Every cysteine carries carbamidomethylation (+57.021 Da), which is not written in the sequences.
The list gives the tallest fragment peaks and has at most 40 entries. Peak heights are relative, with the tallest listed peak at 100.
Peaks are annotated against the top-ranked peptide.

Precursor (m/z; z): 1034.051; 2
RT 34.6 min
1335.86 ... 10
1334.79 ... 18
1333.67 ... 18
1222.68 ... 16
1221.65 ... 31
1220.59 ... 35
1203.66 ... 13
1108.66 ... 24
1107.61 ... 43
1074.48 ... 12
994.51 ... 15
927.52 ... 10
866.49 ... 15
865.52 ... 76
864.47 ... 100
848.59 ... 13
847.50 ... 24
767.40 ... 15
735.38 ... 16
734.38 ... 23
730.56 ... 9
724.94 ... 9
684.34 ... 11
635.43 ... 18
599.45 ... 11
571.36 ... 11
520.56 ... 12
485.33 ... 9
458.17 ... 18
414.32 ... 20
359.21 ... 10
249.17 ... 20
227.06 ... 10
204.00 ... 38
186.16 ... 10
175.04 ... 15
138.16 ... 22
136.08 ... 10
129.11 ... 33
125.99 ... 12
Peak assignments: y1 at 175.04 | y4 at 414.32 | y5 at 485.33 | y6 at 599.45 | y8 at 767.40 | y9 at 864.47 | y11 at 1107.61 | y12 at 1220.59 | y13 at 1333.67 | b5 at 635.43 | b6 at 734.38 | b7 at 847.50 | b9 at 1074.48 | b10 at 1203.66 | a2 at 249.17 | b7 iso1 at 848.59 | y11 iso1 at 1108.66 | y12 iso1 at 1221.65 | y13 iso1 at 1334.79
Proposed peptides:
* YIKDDVILNEPPANAPAAR: 99%
PTMs: none | Share of listed intensity explained: 55% | Cleavages seen: 11 of 18 | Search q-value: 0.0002 | Measured neutral mass: 2066.087 Da | Residues the ladder does not order: Y1-D5, P12-A13, P16-A18

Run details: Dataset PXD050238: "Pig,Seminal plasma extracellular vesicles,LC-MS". Source species: Sus scrofa domesticus. Extracellular vesicles isolated from seminal plasma by differential ultracentrifugation and 0.22 µm filtration; lysed in 8 M urea, reduced, alkylated, trypsin-digested by FASP; C18 nano-LC with 12-step separation on Orbitrap Fusion, data-dependent MS/MS. Experimental condition: strain: Yorkshire; material: seminal plasma extracellular vesicles; extract: ultracentrifugation-isolated vesicles, urea lysis, FASP trypsin digest. Proteins were cut into peptides with trypsin. Acquisition: HCD on Orbitrap Fusion. Expect fragment mass errors of up to 0.5 m/z.